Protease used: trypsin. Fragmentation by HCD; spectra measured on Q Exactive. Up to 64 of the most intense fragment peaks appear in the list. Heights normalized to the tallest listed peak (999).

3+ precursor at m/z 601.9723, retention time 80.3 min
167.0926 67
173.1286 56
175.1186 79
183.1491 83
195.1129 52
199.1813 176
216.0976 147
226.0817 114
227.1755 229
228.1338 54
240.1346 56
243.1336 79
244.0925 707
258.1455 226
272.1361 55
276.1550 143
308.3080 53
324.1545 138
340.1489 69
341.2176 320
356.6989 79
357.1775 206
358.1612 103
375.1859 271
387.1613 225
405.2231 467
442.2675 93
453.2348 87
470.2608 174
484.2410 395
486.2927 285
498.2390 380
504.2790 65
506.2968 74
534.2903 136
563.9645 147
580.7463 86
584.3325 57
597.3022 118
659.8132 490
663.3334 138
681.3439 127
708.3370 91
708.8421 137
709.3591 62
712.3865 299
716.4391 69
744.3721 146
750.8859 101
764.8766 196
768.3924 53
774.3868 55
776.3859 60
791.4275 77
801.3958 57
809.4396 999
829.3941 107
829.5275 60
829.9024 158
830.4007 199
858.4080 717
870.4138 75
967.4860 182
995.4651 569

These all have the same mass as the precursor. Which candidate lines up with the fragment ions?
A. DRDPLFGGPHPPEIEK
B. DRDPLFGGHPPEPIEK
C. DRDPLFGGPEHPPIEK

DRDPLFGGHPPEPIEK, choice B.

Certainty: high
Peak annotations: int. PP 195.1129 | int. IE 243.1336 | y2-H2O 258.1455 | b2 272.1361 | y2 276.1550 | int. PPE 324.1545 | y6(2+) 356.6989 | b3 387.1613 | y7(2+) 405.2231 | y4 486.2927 | b9(2+) 498.2390 | int. PPEPI 534.2903 | b5 597.3022 | b12(2+) 659.8132 | int. PPEPIE 663.3334 | b13(2+) 708.3370 | b13(2+)+i 708.8421 | y6 712.3865 | b6 744.3721 | b14(2+) 764.8766 | y7-H2O 791.4275 | b7 801.3958 | y7 809.4396 | b15(2+) 829.3941 | b15(2+)+i 829.9024 | b15(2+)+2i 830.4007 | b8 858.4080 | b9 995.4651